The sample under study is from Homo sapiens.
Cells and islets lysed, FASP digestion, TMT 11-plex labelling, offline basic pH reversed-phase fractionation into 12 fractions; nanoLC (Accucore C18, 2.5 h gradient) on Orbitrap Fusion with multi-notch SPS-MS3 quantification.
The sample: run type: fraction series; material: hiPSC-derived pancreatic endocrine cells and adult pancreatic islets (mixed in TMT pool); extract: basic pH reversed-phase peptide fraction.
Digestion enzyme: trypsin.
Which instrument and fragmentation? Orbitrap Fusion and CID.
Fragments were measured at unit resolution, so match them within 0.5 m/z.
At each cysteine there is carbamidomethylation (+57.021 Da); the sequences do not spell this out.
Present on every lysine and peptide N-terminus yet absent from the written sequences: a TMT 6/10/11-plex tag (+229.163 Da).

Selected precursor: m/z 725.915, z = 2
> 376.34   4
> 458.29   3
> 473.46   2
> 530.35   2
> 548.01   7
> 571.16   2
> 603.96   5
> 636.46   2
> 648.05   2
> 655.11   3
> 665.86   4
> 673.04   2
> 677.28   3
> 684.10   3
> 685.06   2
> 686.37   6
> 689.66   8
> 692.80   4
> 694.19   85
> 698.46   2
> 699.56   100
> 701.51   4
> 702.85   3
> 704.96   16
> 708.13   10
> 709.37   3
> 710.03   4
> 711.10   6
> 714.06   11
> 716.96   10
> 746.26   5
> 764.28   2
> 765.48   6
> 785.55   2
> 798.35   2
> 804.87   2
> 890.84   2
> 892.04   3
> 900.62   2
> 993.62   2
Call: IDLDELM[Oxidation]K
Confidence in the match: 90%
Modifications: oxidation on M7; Chemical formula: C58[13C]8H113N11[15N]2O20S; Calculated monoisotopic mass: 1449.8155 Da; Backbone bonds with an ion: 4 of 7; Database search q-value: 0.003; Organism: Homo sapiens; Neutral mass: 1449.815 Da; Stretches of unproven order: I1-D2, L3-D4, L6-M7
What each peak is:
y1	376.34
y3	636.46
y4	765.48
y6	993.62
b2	458.29
b4	686.37
precursor-18^2	716.96